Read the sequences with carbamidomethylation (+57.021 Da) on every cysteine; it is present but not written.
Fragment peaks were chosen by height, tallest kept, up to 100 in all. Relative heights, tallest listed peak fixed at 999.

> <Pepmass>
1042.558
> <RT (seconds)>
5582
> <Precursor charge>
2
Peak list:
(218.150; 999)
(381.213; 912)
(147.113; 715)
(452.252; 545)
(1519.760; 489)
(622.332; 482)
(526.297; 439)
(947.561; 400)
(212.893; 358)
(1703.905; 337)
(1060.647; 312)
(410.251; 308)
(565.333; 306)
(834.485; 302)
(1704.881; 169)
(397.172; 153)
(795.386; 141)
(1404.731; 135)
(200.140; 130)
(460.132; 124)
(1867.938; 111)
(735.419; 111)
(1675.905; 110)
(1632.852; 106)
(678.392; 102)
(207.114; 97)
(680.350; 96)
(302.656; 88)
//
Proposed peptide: GVPRPDLVLLNDDDLAYAK
Confidence: almost certain, 99%
Modified residues: none | Calculated monoisotopic mass: 2083.0950 Da | Explained intensity: 83% | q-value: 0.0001 | Neutral mass: 2083.101 Da | Stretches of unproven order: G1-R4, P5-D6, N11-D12
What each peak is:
147.113,y1
200.140,y2-H2O
218.150,y2
381.213,y3
410.251,b4
452.252,y4
460.132,int. NDDD
565.333,y5
622.332,b6
678.392,int. PRPDLV
680.350,y6
735.419,b7
795.386,y7
834.485,b8
947.561,b9
1060.647,b10
1404.731,b13
1519.760,b14
1632.852,b15
1675.905,a16
1703.905,b16

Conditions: The sample was taken from Microbacterium sp. LEw-1055. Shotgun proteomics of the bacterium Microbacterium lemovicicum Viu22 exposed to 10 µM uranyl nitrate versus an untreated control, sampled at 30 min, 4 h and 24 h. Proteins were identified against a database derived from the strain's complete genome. Recorded for this sample: strain: Viu22. For digestion, trypsin was used. Source instrument: Q Exactive HF.